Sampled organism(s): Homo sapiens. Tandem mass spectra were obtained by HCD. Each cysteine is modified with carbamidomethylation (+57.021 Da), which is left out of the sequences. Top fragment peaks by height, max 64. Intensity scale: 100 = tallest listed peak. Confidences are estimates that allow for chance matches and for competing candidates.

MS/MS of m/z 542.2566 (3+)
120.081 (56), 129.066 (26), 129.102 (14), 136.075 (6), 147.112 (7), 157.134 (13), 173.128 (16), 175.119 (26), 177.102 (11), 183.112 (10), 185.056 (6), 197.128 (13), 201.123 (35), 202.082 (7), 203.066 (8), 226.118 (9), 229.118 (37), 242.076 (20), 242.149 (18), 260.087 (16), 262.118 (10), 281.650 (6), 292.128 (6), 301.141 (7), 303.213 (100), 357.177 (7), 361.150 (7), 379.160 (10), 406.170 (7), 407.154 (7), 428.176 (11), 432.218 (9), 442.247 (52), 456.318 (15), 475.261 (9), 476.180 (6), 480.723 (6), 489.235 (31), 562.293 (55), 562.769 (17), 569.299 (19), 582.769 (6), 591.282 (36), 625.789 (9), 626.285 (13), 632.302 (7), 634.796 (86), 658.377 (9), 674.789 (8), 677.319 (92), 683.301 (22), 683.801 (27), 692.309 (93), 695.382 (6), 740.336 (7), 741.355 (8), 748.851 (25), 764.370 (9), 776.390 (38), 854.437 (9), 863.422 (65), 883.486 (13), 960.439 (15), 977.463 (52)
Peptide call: GALDSGFNSVDSGDKR
How sure: 99%
PTMs: none
Chemical formula: C66H105N21O27
Explained intensity: 79%
Bonds covered: 13 of 15
From protein: DISP complex protein LRCH3 (LRCH3, Q96II8)
Species: Homo sapiens
Neutral mass: 1623.748 Da
Residues the ladder does not order: G1-A2, G13-D14
Explained peaks:
y_2: 303.21
y_13 2+: 692.31
y_6: 677.32
y_12 2+: 634.80
y_8: 863.42
imm. F: 120.08
y_5: 562.29
y_9: 977.46
y_7: 776.39
int. LD: 229.12
y_11 2+: 591.28
int. LD-CO: 201.12
y_9 2+: 489.24
y_13-NH3 2+: 683.80
y_1: 175.12
b_2: 129.07
y_14 2+: 748.85
y_13-H2O 2+: 683.30
int. DSG-H2O: 242.08
b_3: 242.15
y_10 2+: 562.77
int. DSG: 260.09
y_9-NH3: 960.44
y_12-NH3 2+: 626.29
int. FN: 262.12
y_8 2+: 432.22
y_12-H2O 2+: 625.79
y_4: 475.26
int. DS: 203.07
y_14-NH3 2+: 740.34
int. DSGF: 407.15
int. NS: 202.08
b_4: 357.18
int. SGFN: 406.17
int. DS-H2O: 185.06
int. SGF: 292.13
y_5 2+: 281.65
y_11-NH3 2+: 582.77
y_9-NH3 2+: 480.72